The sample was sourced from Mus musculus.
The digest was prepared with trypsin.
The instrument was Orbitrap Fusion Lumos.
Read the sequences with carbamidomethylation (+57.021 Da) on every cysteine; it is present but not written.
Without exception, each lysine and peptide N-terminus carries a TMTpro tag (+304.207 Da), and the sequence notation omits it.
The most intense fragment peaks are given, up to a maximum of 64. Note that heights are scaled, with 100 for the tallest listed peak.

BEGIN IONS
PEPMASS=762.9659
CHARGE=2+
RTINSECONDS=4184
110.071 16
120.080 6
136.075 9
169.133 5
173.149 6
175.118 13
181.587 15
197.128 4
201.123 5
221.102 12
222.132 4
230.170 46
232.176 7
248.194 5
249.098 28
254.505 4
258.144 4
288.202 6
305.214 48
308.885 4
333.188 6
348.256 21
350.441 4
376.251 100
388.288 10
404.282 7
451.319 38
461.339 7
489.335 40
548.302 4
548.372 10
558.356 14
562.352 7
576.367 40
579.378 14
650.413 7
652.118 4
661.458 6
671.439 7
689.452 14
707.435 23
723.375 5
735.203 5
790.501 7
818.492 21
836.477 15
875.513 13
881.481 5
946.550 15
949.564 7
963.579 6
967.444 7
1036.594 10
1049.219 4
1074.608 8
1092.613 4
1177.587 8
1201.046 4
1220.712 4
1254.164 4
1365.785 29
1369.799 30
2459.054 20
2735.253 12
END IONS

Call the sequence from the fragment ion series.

With a charge of 2+, the precursor at m/z 762.9659 amounts to 1523.917 Da as a neutral molecule.

y ions, from the C-terminus, starting at water plus a proton (19.018):
y1 451.319: +432.301 = K(+304.21)
y2 579.378: +128.059 = Q
y3 650.413: +71.035 = A
y4 707.435: +57.022 = G
y5 836.477: +129.042 = E
y6 949.564: +113.087 = L/I
y7 1036.594: +87.030 = S
The last y ion falls 488.33 short of MH+, which corresponds to tentatively A + L/I, after taking off the terminal +304.21, order unknown

b series from the N-terminal end, starting value H+ (1.007):
b1 376.251: +375.244 = A with the terminal +304.21
b2 489.335: +113.084 = L/I
b3 576.367: +87.032 = S
b4 689.452: +113.085 = L/I
b5 818.492: +129.040 = E
b6 875.513: +57.021 = G
b7 946.550: +71.037 = A
b8 1074.608: +128.058 = Q
Subtract the last b ion from the whole peptide (MH+, less water): 432.31 = K(+304.21)

Assigned peptide AISLEGAQK, theoretical mass 1523.917 Da. The ladders do not distinguish L from I.

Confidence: 99%
Peak labels:
y1	451.32
y2	579.38
y3	650.41
y4	707.44
y5	836.48
y6	949.56
y7	1036.59
b1	376.25
b2	489.34
b3	576.37
b4	689.45
b5	818.49
b6	875.51
b7	946.55
b8	1074.61
y2-NH3	562.35
b3-H2O	558.36
b4-H2O	671.44
a1	348.26
a2	461.34
a3	548.37
a4	661.46
a5	790.50
IS internal	201.12
whole tag	305.21